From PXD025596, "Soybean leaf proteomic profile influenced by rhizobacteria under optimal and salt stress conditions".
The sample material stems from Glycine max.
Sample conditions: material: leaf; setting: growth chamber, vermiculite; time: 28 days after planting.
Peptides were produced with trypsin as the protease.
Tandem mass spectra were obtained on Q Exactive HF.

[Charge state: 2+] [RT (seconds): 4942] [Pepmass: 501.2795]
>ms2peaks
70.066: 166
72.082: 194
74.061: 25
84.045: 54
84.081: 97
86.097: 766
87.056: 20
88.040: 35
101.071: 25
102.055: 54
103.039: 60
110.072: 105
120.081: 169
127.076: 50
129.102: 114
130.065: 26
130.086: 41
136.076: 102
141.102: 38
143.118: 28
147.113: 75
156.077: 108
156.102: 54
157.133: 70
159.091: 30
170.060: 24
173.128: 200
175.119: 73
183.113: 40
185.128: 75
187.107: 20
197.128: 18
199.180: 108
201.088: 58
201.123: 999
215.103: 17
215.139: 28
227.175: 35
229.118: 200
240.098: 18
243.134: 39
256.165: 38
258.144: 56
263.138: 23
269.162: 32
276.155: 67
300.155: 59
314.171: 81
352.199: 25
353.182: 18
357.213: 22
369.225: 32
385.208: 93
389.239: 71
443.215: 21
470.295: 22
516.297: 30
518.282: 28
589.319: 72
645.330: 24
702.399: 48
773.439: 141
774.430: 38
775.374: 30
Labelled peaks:
Imm-E-H2O: 84.045
Imm-K-NH3: 84.081
Imm-L/I: 86.097
a1: 88.040
Imm-E: 102.055
y1-H2O: 129.102
y1-NH3: 130.086
y1: 147.113
internal IA-CO: 157.133
internal IA: 185.128
internal AE: 201.088
a2: 201.123
internal EI-CO: 215.139
b2: 229.118
internal EI: 243.134
internal ALA: 256.165
y2-H2O: 258.144
y2: 276.155
b3: 300.155
internal LAE: 314.171
internal ALAE: 385.208
y3: 389.239
internal AEIE: 443.215
y4: 518.282
y5: 589.319
y6: 702.399
y7: 773.439
Call: DIALAEIEK
How sure: very strong, 99%
PTMs: none
Matched intensity: 63%
Cleavages seen: 7 of 8
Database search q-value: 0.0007
Measured neutral mass: 1000.544 Da
Order taken from the database: D1-I2